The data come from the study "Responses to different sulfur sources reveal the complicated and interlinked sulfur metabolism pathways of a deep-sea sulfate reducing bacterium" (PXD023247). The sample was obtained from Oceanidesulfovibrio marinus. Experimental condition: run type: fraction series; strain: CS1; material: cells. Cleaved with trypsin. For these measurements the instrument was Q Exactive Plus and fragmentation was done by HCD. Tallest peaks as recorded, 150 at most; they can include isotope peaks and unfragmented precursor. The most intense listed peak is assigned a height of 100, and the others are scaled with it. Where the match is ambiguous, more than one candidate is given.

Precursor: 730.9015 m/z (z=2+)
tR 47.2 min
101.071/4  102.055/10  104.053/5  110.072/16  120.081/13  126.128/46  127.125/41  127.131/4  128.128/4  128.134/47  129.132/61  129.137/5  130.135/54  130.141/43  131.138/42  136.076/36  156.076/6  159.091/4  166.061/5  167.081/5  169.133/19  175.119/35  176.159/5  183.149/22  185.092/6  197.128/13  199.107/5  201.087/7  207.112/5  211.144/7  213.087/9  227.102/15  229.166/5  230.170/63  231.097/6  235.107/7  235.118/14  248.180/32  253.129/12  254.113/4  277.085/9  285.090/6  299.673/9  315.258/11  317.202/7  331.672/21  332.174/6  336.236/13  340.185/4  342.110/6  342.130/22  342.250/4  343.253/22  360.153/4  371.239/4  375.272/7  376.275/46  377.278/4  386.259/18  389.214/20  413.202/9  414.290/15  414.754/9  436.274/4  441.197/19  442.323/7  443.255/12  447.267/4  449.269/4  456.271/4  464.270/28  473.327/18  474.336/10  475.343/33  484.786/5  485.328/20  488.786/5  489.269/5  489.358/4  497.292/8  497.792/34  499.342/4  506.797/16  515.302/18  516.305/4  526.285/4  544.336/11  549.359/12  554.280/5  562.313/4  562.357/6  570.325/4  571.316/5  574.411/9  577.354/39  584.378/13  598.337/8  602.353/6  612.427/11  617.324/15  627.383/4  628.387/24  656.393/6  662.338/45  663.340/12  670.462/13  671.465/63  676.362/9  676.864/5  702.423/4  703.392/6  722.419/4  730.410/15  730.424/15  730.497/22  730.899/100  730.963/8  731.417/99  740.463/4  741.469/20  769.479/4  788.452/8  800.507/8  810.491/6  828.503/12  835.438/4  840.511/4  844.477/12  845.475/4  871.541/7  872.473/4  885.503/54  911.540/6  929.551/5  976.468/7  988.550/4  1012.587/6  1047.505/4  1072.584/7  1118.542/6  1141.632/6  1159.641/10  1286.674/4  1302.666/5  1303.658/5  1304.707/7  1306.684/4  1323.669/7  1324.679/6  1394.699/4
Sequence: (tmt)-LAAPFDLDVDR (tentative)
Observed mass: 1459.788 Da
Assigned peaks:
y1 175.12
y3 389.21
y5 617.32
y8 976.47
y9 1047.51
y10 1118.54
b1 343.25
b2 414.29
b3 485.33
b6 844.48
b8 1072.58
b10 1286.67
a1 315.26
p^2 730.90
imm(F) 120.08
cleaved tag 230.17
tag reporter 126.13
tag reporter 127.13
tag reporter 127.13
tag reporter 128.13
tag reporter 128.13
tag reporter 129.13
tag reporter 129.14
tag reporter 130.14
tag reporter 130.14
tag reporter 131.14
b6 isotope 845.48